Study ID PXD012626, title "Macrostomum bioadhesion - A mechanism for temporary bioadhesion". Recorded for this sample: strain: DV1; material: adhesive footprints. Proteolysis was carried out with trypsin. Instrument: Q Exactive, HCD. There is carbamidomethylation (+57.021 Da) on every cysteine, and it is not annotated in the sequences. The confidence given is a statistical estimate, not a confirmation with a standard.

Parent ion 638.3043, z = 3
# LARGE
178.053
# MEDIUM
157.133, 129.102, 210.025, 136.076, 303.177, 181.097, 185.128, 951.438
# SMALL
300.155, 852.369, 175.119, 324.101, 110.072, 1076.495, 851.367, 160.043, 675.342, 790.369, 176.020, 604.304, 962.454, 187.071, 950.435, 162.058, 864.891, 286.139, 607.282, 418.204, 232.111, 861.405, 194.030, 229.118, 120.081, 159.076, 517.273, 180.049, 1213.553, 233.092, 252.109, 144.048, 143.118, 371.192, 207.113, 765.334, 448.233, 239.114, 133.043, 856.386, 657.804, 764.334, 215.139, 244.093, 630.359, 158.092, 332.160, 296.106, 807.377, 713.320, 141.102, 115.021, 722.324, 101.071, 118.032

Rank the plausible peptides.
ALDAVETHNTADASVDGAR, near certain, 99%

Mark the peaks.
{"a2": 157.133, "y3": 303.177, "b2": 185.128, "b3": 300.155, "y1": 175.119, "Imm-H": 110.072, "y11": 1076.495, "y7": 675.342, "y8": 790.369, "y6": 604.304, "y10": 962.454, "y17^2": 864.891, "int. DAV": 286.139, "y12^2": 607.282, "y4": 418.204, "y9": 861.405, "y5": 517.273, "y12": 1213.553, "b4": 371.192, "y17-NH3^2": 856.386, "y13^2": 657.804, "int. DGA": 244.093, "y1-NH3": 158.092, "y16^2": 807.377, "y14-H2O^2": 713.320, "y14^2": 722.324}

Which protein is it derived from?
VWFD domain-containing protein (BOX15_Mlig016013g5, A0A267E9Q3), residues 2260 to 2278.

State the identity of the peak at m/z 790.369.
The signal at m/z 790.369 is annotated y8: the last 8 residues (DASVDGAR), charge 1+.

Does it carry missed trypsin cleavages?
The peptide contains none.

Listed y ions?
y1, y3, y4, y5, y6, y7, y8, y9, y10, y11, y12, y13, y14, y16 and y17.